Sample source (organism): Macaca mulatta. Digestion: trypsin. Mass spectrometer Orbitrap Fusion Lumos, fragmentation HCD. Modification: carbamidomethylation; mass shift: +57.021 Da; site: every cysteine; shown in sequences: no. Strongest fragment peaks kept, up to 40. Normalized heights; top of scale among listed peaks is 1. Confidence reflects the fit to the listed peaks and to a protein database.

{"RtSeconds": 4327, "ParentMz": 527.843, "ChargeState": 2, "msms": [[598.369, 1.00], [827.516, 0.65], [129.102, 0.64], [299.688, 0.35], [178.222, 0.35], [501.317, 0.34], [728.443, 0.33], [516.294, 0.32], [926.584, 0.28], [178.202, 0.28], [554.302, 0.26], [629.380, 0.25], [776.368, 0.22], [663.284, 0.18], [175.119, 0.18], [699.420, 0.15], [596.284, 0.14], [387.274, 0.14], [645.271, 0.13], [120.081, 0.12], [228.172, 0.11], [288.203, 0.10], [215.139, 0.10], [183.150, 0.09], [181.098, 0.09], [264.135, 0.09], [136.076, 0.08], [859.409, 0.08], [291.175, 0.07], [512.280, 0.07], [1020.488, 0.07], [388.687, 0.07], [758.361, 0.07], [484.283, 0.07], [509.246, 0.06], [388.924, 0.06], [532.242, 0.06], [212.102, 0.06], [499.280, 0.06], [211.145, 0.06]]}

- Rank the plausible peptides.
  KVVVLPFPR
Reliability: high, 99%

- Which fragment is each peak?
  175.119: y1, 516.294: y4, 629.380: y5, 728.443: y6, 827.516: y7, 926.584: y8, 228.172: b2, 211.145: b2-NH3, 120.081: immonium F

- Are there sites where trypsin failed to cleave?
  1, on the C-terminal side of K1.

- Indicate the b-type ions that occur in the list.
  b2.

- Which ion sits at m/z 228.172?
  m/z 228.172 is identified as b2, representing the first 2 residues (KV), charge 1+.